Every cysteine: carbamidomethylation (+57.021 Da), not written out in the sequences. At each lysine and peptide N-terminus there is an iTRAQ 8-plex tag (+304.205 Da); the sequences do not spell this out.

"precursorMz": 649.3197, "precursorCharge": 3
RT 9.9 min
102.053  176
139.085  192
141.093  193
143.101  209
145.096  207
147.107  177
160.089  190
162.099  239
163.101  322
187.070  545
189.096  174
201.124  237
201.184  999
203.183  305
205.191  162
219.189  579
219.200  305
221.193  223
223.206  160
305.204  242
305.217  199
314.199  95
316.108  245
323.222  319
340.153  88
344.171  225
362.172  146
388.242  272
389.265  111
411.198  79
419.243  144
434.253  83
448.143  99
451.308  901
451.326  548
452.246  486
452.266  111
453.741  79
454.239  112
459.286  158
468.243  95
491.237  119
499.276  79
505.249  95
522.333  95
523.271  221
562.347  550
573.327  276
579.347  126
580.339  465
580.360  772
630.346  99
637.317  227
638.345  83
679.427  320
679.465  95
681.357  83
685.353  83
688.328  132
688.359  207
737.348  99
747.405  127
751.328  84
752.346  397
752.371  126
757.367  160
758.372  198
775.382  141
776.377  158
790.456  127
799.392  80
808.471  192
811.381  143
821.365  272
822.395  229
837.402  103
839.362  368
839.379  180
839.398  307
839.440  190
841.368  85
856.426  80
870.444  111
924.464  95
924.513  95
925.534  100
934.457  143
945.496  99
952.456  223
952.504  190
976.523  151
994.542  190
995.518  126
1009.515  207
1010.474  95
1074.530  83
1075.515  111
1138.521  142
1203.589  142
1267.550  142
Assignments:
* 102.053 = imm(E)
* 316.108 = internal GEE
* 451.326 = y1
* 452.246 = b1
* 459.286 = b2-CH4SO
* 523.271 = b2
* 562.347 = y2-H2O
* 573.327 = b3-CH4SO
* 580.360 = y2
* 637.317 = b3
* 679.427 = y3
* 688.359 = b4-CH4SO
* 752.346 = b4
* 775.382 = b5-CH4SO
* 790.456 = y4-H2O
* 808.471 = y4
* 811.381 = a5
* 821.365 = b5-H2O
* 839.379 = b5
* 924.464 = a6
* 934.457 = b6-H2O
* 945.496 = b7-CH4SO
* 952.456 = b6
* 976.523 = y6-H2O
* 994.542 = y6
* 1009.515 = b7
* 1074.530 = b8-CH4SO
* 1075.515 = b8-CH4SO isotope
* 1138.521 = b8
* 1267.550 = b9
ID: M(+15.99)ANDSIGEEVEK (99%)
PTMs: oxidation on M1
Elemental formula: C67[13C]14H136N20[15N]2O30S
Calculated mass: 1944.9924 Da
Mass error: -28.3 ppm
Intensity explained: 35%
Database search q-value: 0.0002
Measured neutral mass: 1944.937 Da

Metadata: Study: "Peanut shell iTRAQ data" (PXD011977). Taxonomy: Arachis hypogaea. Proteins were cut into peptides with trypsin. Instrument = TripleTOF 5600.